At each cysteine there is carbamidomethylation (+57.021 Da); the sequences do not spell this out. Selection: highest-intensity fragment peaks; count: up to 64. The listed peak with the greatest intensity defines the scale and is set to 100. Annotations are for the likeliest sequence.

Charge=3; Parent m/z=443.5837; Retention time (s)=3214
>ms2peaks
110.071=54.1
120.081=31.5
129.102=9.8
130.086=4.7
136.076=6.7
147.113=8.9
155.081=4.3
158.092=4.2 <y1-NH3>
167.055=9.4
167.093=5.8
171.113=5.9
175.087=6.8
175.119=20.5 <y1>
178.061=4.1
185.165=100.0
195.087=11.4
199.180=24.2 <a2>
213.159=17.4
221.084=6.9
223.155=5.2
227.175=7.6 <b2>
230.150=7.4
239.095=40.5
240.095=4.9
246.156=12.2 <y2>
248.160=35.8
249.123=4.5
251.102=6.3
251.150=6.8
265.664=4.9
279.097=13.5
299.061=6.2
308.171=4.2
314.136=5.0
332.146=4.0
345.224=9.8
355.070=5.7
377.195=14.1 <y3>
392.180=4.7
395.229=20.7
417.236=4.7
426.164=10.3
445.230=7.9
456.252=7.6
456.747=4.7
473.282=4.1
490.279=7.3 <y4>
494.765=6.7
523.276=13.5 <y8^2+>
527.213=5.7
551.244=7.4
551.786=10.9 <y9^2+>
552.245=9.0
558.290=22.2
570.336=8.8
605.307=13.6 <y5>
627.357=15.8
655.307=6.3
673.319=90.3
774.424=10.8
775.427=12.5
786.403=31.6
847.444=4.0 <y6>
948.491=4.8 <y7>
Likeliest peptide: LLGPTK(gg)DIMAR 99%
Modified residues: a diglycine remnant of ubiquitin on K6
Molecular formula: C57H101N17O17S
Calculated mass: 1327.7282 Da
Explained intensity: 16%
Bonds covered: 9 of 10
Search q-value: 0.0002
Precursor neutral mass: 1327.729 Da
Residues the ladder does not order: none
Likely interfering peptide: LGHHIISVHFGPQVAR [z=4] - b2 171.113, b3 308.171, y3 345.224, b4 445.230, y4 473.282, y5 570.336, y6 627.357, y7 774.424

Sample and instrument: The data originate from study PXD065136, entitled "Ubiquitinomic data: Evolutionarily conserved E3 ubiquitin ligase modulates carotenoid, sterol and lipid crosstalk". Sample from Phaffia rhodozyma. The study asks how the E3 ubiquitin ligase PTR1 regulates carotenoid, sterol and lipid metabolism in the astaxanthin-producing yeast Xanthophyllomyces dendrorhous. Ubiquitinated peptides from wild-type strain CBS 6938 cells were compared with those from a PTR1-disrupted mutant. Sample details: strain: CBS 6938; genotype: wild type; material: cells; time: 12 h culture; extract: K-ε-GG ubiquitin remnant peptide enrichment. Proteolytic enzyme: trypsin. Recorded with HCD fragmentation (instrument: Q Exactive HF-X).